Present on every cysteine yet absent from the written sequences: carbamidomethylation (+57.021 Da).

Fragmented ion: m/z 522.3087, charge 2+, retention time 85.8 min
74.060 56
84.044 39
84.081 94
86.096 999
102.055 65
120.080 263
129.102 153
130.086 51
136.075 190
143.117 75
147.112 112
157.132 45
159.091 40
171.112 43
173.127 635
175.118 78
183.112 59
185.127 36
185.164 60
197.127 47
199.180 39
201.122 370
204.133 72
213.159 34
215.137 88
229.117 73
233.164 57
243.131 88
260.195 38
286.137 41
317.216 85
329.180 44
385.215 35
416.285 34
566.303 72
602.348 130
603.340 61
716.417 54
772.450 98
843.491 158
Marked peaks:
  147.112 y1+
  204.133 y2+
  317.216 y3+
  416.285 y4+
  602.348 y6+
  772.450 y8+
  843.491 y9+
  201.122 b2+
  329.180 b4+
  129.102 y1-H2O+
  130.086 y1-NH3+
  183.112 b2-H2O+
  173.127 a2+
  143.117 internal GI-CO
  157.132 internal LA-CO
  171.112 internal GI
  185.127 internal LA
  185.164 internal VL-CO
  213.159 internal VL
  229.117 internal EV
  286.137 internal GEV
  84.044 E-H2O immonium
  84.081 K-NH3 immonium
  86.096 L/I immonium
  102.055 E immonium
Sequences that fit:
#1 SLAGIGEVLGK | 0.99
Mods: none
Share of listed intensity explained: 75%
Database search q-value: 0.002
Protein: Barrier-to-autointegration factor (BANF1, O75531)
Position in protein: 22-32
Protein's organism: Homo sapiens
Observed mass: 1042.603 Da

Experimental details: This one is from Homo sapiens. Sample details: material: dental calculus (archaeological). The digest was prepared with trypsin. Spectra were recorded on Q Exactive Plus using HCD fragmentation.